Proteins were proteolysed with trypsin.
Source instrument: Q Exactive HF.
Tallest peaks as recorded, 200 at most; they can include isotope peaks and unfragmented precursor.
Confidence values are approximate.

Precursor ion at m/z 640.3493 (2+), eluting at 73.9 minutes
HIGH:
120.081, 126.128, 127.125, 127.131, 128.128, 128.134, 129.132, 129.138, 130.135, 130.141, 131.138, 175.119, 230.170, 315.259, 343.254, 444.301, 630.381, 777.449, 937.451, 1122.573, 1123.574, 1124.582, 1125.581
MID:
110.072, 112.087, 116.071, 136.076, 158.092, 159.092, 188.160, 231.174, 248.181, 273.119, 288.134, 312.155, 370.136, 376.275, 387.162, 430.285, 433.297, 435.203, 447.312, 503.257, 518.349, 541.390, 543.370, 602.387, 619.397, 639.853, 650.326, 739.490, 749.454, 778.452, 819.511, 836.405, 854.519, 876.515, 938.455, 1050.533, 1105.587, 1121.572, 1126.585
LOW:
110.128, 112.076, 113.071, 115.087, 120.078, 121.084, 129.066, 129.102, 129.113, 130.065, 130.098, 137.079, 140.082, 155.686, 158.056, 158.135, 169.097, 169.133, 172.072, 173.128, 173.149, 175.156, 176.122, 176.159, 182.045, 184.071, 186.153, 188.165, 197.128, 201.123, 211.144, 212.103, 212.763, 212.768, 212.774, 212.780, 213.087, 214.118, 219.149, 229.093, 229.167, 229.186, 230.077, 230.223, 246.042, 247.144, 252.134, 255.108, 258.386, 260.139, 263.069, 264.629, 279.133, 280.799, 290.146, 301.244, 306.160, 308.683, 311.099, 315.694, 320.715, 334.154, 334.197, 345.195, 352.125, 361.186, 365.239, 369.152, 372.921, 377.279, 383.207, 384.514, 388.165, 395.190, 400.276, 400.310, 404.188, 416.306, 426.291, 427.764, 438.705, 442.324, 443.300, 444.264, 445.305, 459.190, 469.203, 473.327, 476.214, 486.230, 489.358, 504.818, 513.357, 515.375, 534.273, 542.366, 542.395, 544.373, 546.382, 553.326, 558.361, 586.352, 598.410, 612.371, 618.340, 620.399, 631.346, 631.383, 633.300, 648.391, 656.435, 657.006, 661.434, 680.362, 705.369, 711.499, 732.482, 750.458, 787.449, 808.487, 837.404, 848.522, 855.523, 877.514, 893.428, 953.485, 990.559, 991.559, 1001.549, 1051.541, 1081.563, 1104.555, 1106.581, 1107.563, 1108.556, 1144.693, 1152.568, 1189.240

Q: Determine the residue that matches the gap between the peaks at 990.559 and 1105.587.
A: The distance between the peaks is 115.028, which fits the residue mass of aspartate (D), 115.027.

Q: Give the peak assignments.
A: immonium R-NH3 at 112.087, immonium F at 120.081, immonium F 13C at 121.084, tag reporter at 126.128, tag reporter at 127.125, tag reporter at 127.131, tag reporter at 128.128, tag reporter at 128.134, immonium R at 129.113, tag reporter at 129.132, tag reporter at 129.138, tag reporter at 130.135, tag reporter at 130.141, tag reporter at 131.138, y1-NH3+ at 158.092, immonium W at 159.092, y1+ at 175.119, y1+ 13C at 176.122, int(VN) at 214.118, int(FV-CO) at 219.149, int(ND) at 230.077, cleaved tag at 230.170, cleaved tag 13C at 231.174, int(FV) at 247.144, y4++ at 252.134, int(TW-CO) at 260.139, y2-NH3+ at 273.119, int(TW) at 288.134, y2+ at 290.146, int(WF-CO) at 306.160, a1+ at 315.259, int(WF) at 334.154, b1+ at 343.254, int(FVN) at 361.186, y3-NH3+ at 387.162, y3-NH3+ 13C at 388.165, y3+ at 404.188, a2+ at 416.306, b2-H2O+ at 426.291, int(TWF) at 435.203, b2+ at 444.301, b2+ 13C at 445.305, int(FVND) at 476.214, y4-NH3+ at 486.230, y4+ at 503.257, int(TWFV) at 534.273, a3+ at 602.387, b3-H2O+ at 612.371, b3+ at 630.381, parent-H2O++ at 631.346, b3+ 13C at 631.383, y5-NH3+ at 633.300, y5+ at 650.326, a4+ at 749.454, a4+ 13C at 750.458, b4+ at 777.449, b4+ 13C at 778.452, y6+ at 836.405, y6+ 13C at 837.404, a5+ at 848.522, b5+ at 876.515, b5+ 13C at 877.514, y7+ at 937.451, y7+ 13C at 938.455, b6+ at 990.559, b6+ 13C at 991.559, b7+ at 1105.587, b7+ 13C at 1106.581

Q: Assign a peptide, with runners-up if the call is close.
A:
- [TMT6plex]-ITWFVNDR (prob. 99%)
Another precursor seems to contribute: [TMT6plex]-ISIPVDM[Oxidation]VSITAAK[TMT6plex] (3+, m/z 640.37): y1+ at 376.275, b2+ at 430.285, y2+ at 447.312, y3+ at 518.349, b3+ at 543.370, y4+ at 619.397, y5+ at 732.482, b5+ at 739.490, y6+ at 819.511, b6+ at 854.519, b7+ at 1001.549